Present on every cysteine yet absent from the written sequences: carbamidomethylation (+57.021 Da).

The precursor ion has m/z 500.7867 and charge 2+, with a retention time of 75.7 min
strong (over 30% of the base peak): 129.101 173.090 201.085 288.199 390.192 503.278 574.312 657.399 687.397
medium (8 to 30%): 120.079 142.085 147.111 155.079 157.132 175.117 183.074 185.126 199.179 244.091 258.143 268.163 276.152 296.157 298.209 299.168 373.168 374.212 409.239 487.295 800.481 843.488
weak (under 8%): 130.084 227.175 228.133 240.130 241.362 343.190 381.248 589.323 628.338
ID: EALLALNEK
Estimated confidence: almost certain, 99%
Other candidates: none close
Modifications: none
Elemental formula: C44H77N11O15
Calculated monoisotopic mass: 999.5601 Da
Bond coverage: 7 of 8
Order taken from the database: E1-A2
Ions assigned:
y1-H2O	129.101
y1-NH3	130.084
y1	147.111
int. AL-CO	157.132
a2	173.090
b2-H2O	183.074
int. AL	185.126
int. LL-CO	199.179
b2	201.085
int. LL	227.175
int. LN	228.133
int. NE	244.091
y2-H2O	258.143
y2	276.152
b3-H2O	296.157
int. ALL	298.209
int. ALN	299.168
y3-NH3	373.168
y3	390.192
b4-H2O	409.239
y4	503.278
y5	574.312
y6	687.397
y7	800.481

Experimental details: Recorded for this sample: organism: Nicotiana benthamiana. Digestion of the proteins employed trypsin. Instrument: Orbitrap Exploris 480 (fragmentation by HCD).